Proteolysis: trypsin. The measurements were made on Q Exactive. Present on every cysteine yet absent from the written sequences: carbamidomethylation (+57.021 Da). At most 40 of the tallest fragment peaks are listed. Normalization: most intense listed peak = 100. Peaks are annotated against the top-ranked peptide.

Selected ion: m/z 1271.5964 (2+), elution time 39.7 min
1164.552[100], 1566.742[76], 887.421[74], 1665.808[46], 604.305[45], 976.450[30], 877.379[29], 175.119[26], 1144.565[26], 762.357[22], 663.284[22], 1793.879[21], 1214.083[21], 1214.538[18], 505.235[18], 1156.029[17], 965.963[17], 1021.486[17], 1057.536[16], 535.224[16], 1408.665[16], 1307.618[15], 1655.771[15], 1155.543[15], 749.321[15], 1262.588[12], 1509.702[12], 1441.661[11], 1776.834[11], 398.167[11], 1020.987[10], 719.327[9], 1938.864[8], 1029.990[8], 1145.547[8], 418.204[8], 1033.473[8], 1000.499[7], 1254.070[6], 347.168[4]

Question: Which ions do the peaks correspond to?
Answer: y(1) +R at 175.119 | y(3) +GD at 347.168 | y(4) +A at 418.204 | y(5) +S at 505.235 | y(6) +V at 604.305 | y(7) +D at 719.327 | y(9) +PA at 887.421 | y(10) +L at 1000.499 | y(11) +G at 1057.536 | y(12) +S at 1144.565 | y(13) +Y at 1307.618 | y(14) +T at 1408.665 | y(15) +T at 1509.702 | y(16) +G at 1566.742 | y(17) +V at 1665.808 | y(18) +Q at 1793.879 | y(19) 2+ +H at 965.963 | y(20) 2+ +Q at 1029.990 | y(23) 2+ +PGD at 1164.552 | y(24) 2+ +V at 1214.083 | b(7) at 749.321 | b(8) +Q at 877.379 | b(9) +V at 976.450 | b(10) +G at 1033.473 | b(16) at 1655.771 | b(19) +PAD at 1938.864 | y(18)-NH3 at 1776.834 | y(20)-H2O 2+ at 1020.987 | y(20)-NH3 2+ at 1021.486 | y(23)-H2O 2+ at 1155.543 | y(23)-NH3 2+ at 1156.029 | precursor-H2O 2+ at 1262.588 | int(PGDQ) at 398.167 | int(PGDQH) at 535.224 | int(PGDQHQ) at 663.284

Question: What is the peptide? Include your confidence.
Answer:
- DVPGDQHQVGTTYSGLPADVSAGDR [0.99]